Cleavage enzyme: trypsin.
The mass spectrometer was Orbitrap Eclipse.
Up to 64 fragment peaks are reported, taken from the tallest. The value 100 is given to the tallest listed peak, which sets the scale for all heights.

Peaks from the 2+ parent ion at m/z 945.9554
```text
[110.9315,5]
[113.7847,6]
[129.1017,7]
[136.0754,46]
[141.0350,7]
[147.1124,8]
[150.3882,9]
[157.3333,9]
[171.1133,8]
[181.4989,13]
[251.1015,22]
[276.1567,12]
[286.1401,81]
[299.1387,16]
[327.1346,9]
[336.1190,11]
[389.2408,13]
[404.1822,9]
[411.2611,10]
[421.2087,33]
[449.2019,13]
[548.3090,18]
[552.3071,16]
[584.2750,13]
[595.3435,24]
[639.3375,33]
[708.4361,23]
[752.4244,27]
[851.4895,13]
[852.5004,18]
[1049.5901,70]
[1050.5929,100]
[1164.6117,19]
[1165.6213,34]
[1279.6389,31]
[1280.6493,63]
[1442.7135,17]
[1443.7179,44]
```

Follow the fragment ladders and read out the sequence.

The 2+ precursor at m/z 945.9554 corresponds to a neutral mass of 1889.896 Da.

y ladder, read from the C-terminal end, beginning with water plus a proton (19.018):
y1 147.1124: +128.0946 = K
y2 276.1567: +129.0443 = E
y3 389.2408: +113.0841 = L/I
y4 552.3071: +163.0663 = Y
y5 639.3375: +87.0304 = S
y6 752.4244: +113.0869 = L/I
y7 851.4895: +99.0651 = V
y9 1049.5901: +198.1006 = a gap consistent with P + T
y10 1164.6117: +115.0216 = D
y11 1279.6389: +115.0272 = D
y12 1442.7135: +163.0746 = Y
MH+ - last y ion: 448.19 = an unread stretch

We read the b series from the N-terminus, starting from a proton (1.007):
b2 171.1133: +170.1060 = a gap consistent with A + V, or G + L/I
b3 286.1401: +115.0268 = D
b4 449.2019: +163.0618 = Y

Combined: {170.1060}DYYDD{198.1006}VLSYLEK. These steps give only the mass of each gap. L is written for L/I.

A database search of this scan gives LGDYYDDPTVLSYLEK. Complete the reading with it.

- LG: calculated 170.106, observed 170.1060
- PT: calculated 198.100, observed 198.1006
Calculated mass 1889.893 Da; observed 1889.896 Da.

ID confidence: 99%
What each peak is: y1-H2O at 129.1017 | imm Y at 136.0754 | y1 at 147.1124 | b2 at 171.1133 | int. SY at 251.1015 | y2 at 276.1567 | b3 at 286.1401 | int. YY-CO at 299.1387 | int. YY at 327.1346 | int. GDY at 336.1190 | y3 at 389.2408 | int. PTVL at 411.2611 | a4 at 421.2087 | b4 at 449.2019 | y4 at 552.3071 | y5 at 639.3375 | y6 at 752.4244 | y7 at 851.4895 | y9 at 1049.5901 | y10 at 1164.6117 | y11 at 1279.6389 | y12 at 1442.7135